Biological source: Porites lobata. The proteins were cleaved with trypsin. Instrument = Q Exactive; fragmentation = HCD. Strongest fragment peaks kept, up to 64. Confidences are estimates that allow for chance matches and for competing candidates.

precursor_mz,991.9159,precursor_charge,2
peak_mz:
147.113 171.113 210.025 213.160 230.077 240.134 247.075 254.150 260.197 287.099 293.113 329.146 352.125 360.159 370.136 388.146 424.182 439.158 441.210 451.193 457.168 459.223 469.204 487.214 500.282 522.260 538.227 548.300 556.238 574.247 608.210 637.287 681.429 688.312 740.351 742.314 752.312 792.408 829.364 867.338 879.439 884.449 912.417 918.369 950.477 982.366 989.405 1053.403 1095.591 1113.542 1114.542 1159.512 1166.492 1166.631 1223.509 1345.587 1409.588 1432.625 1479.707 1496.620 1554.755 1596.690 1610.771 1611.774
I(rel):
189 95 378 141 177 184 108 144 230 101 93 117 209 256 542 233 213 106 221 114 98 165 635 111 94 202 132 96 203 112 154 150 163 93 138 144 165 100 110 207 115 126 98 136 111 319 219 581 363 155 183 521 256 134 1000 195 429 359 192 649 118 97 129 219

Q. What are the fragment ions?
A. {"y1": 147.11, "internal GL": 171.11, "b3": 230.08, "y2": 260.20, "b4": 287.10, "b5-H2O": 370.14, "b5": 388.15, "a6": 459.22, "b6-H2O": 469.20, "b6": 487.21, "y4": 522.26, "b7-H2O": 556.24, "b7": 574.25, "y5": 637.29, "y6-CH4SO": 688.31, "b8-H2O": 742.31, "y6": 752.31, "y7": 867.34, "b10-H2O": 912.42, "y8-CH4SO": 918.37, "y8": 982.37, "y9-CH4SO": 989.41, "y9": 1053.40, "y11-CH4SO": 1159.51, "y10": 1166.49, "y11": 1223.51, "y12-CH4SO": 1345.59, "y12": 1409.59, "y13-CH4SO": 1432.63, "y13": 1496.62}

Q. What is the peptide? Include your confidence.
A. GGDGTVSWGLADDDDM(ox)DLK (very strong)

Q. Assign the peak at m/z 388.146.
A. The peak at m/z 388.146 is the ion b5, which here means the first 5 residues (GGDGT), charge 1+.